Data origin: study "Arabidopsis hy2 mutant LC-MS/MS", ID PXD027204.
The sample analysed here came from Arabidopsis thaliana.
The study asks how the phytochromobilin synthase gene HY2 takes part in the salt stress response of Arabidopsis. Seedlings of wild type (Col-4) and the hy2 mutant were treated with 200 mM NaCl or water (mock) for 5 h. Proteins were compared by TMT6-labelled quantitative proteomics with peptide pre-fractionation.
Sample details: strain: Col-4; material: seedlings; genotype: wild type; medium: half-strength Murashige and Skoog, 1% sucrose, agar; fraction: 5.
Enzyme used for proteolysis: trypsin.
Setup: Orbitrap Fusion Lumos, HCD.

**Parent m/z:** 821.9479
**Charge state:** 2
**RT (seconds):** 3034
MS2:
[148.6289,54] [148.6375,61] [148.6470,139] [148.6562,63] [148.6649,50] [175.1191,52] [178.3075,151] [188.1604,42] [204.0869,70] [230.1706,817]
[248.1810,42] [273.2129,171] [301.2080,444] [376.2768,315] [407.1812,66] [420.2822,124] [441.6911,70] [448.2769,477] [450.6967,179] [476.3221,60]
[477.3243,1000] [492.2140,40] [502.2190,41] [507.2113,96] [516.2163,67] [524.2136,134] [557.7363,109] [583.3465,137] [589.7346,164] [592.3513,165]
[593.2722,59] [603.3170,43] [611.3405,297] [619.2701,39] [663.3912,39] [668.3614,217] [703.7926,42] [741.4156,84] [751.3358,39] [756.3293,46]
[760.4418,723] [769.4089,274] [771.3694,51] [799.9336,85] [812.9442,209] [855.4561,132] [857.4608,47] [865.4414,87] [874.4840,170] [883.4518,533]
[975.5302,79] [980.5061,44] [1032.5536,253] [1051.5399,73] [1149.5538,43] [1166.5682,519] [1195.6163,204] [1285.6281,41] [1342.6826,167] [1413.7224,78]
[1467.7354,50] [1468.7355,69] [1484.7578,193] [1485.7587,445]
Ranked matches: {"[TMT6plex]-AFYGTNPADTK[TMT6plex]": "high"}
Modifications: a TMT 6/10/11-plex tag on the N-terminus and a TMT 6/10/11-plex tag on K11; Calculated mass: 1641.8768 Da; Cleavages seen: 10 of 10; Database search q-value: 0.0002; Observed mass: 1641.881 Da
Peak annotations:
tag ion	230.17
a1	273.21
b1	301.21
y1	376.28
a2	420.28
b2	448.28
y2	477.32
a3	583.35
y3	592.35
b3	611.34
y4	663.39
b4	668.36
a5	741.42
y5	760.44
b5	769.41
precursor-H2O(2+)	812.94
a6	855.46
y6-NH3	857.46
b6-H2O	865.44
y6	874.48
b6	883.45
y7	975.53
b7	980.51
y8	1032.55
b8	1051.54
b9	1166.57
y9	1195.62
y10	1342.68